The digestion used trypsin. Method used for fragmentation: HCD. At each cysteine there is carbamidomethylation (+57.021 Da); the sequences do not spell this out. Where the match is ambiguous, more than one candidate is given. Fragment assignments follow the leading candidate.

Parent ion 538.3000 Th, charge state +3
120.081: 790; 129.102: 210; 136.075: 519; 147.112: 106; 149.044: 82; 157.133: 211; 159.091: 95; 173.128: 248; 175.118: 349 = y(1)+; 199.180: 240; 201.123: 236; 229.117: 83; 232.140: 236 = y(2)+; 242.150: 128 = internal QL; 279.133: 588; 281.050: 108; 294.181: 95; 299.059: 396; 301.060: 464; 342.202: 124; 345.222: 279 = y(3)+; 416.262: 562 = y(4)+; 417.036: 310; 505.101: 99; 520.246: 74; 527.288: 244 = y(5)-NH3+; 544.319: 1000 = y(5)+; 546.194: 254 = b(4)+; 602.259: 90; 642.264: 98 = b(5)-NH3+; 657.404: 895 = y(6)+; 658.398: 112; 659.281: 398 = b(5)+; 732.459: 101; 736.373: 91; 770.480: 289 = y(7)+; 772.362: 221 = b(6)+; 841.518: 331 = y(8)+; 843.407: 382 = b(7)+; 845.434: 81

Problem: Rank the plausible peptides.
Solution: CQEQLLALLQALGR
Confidence in the match: firm

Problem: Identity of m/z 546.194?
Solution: You are looking at b(4)+ at m/z 546.194, which corresponds to the first 4 residues (CQEQ), charge 1+.

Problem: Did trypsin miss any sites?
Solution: No, none.

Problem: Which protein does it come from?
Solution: Neurobeachin-like protein 2 (NBEAL2, Q6ZNJ1), residues 512 to 525.

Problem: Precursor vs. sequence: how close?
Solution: Compared with the calculated m/z (538.2995), the error amounts to +0.9 ppm.